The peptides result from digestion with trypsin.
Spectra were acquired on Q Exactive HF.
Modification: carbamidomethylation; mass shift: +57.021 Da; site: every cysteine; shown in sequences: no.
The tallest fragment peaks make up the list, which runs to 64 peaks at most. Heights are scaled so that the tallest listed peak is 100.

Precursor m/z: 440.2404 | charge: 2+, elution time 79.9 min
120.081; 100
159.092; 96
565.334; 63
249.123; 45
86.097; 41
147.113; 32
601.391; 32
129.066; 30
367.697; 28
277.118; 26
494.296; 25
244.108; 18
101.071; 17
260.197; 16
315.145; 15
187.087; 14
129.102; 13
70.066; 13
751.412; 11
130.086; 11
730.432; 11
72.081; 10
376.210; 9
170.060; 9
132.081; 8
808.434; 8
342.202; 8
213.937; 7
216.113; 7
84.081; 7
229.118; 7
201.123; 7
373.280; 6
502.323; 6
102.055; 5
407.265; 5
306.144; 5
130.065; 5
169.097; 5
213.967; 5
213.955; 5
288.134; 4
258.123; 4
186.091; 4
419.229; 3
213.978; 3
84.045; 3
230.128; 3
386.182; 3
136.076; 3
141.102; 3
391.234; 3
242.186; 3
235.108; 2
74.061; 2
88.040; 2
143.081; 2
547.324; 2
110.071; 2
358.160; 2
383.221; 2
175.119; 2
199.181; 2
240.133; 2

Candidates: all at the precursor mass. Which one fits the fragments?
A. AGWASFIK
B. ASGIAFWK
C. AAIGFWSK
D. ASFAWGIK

The peptide is AGWASFIK (A). Count of matched b and y ions: 11 for A, 2 for B, 3 for C and 4 for D.

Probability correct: 99%
Assignments: K-NH3 immonium 84.081, L/I immonium 86.097, a2 101.071, F immonium 120.081, b2 129.066, y1-H2O 129.102, y1-NH3 130.086, y1 147.113, W immonium 159.092, int GW-CO 216.113, int WA-CO 230.128, int SF 235.108, y2-H2O 242.186, int GW 244.108, int WA 258.123, y2 260.197, int ASF-H2O 288.134, int ASF 306.144, b3 315.145, y6-NH3^2+ 367.697, y6^2+ 376.210, b4 386.182, y3 407.265, int ASFI 419.229, y4 494.296, y5-H2O 547.324, y5 565.334, y6 751.412, y7 808.434
Probable co-eluting peptide: FEVELLK [z=2] - b2 277.118, y3 373.280, y4 502.323, y5 601.391, y6 730.432